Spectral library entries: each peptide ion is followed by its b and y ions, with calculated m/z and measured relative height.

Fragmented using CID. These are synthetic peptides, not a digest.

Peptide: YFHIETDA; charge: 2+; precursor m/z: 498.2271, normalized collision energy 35
205.0819 9 y2
306.1296 6 y3
311.1390 2 b2
343.1612 5 y6++
345.6659 1 b5++
396.1898 4 b6++
416.6954 4 y7++
435.1722 5 y4
448.1979 33 b3
453.7032 100 b7++
548.2562 2 y5
561.2820 6 b4
685.3151 6 y6
690.3246 21 b5
791.3723 17 b6
906.3992 20 b7

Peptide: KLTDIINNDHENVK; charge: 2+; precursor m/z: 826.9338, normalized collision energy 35
242.1863 3 b2
246.1812 2 y2
343.2340 8 b3
360.2242 13 y3
428.2014 2 y7++
456.7611 3 b8++
458.2609 22 b4
485.2229 3 y8++
489.2667 9 y4
514.2745 6 b9++
541.7649 13 y9++
571.3450 19 b5
582.8040 4 b10++
598.3069 16 y10++
626.3256 57 y5
647.3253 8 b11++
655.8204 4 y11++
684.4291 23 b6
704.3468 44 b12++
706.3442 36 y12++
741.3526 32 y6
753.8810 100 b13++
762.8863 29 y13++
798.4720 14 b7
855.3955 18 y7
912.5149 6 b8
969.4385 49 y8
1027.5419 54 b9
1082.5225 47 y9
1164.6007 12 b10
1195.6066 34 y10
1293.6433 16 b11
1310.6335 9 y11
1407.6863 4 b12
1411.6812 7 y12
1506.7546 6 b13
1524.7653 4 y13

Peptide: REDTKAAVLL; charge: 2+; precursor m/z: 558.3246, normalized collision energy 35
245.1860 13 y2
286.1510 2 b2
344.2544 1 y3
351.1825 4 b6++
386.7010 11 b7++
401.1779 28 b3
436.2352 47 b8++
486.3286 1 y5
492.7773 100 b9++
502.2256 67 b4
630.3206 27 b5
701.3577 10 b6
715.4713 13 y7
772.3948 16 b7
871.4632 29 b8
959.5408 2 y9